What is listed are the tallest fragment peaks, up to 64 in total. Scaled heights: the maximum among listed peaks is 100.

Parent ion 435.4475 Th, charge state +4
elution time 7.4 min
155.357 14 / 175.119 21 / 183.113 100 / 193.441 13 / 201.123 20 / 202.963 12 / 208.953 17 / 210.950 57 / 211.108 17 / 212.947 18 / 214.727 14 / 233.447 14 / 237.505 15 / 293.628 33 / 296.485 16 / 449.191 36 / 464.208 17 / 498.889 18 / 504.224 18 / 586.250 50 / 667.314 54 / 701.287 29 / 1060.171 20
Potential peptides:
1. EVGERNPNAADHC[Carbamidomethyl]NR - 90%
Precursor error: +0.4 ppm | Matched intensity: 40% | Neutral mass: 1737.761 Da | Stretches of unproven order: E1-V2, G3-D11, C13-N14
Peak annotations: y1 = 175.119, y3 = 449.191, y4 = 586.250, y4 2+ = 293.628, y13 3+ = 504.224, b2-H2O = 211.108, b6-H2O = 667.314, a2 = 201.123

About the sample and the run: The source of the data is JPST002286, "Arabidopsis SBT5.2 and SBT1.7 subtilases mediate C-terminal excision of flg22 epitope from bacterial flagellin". Conditions of this sample: organism: Arabidopsis thaliana; strain: Columbia; material: native 2D gel piece of submerged culture medium; genotype: wild type; medium: B5 liquid medium with 1% sucrose; extract: in-gel Lys-C/trypsin digest; in-gel activity: highest active spot. The peptides result from digestion with trypsin. The instrument was Q Exactive, and the fragmentation method was HCD.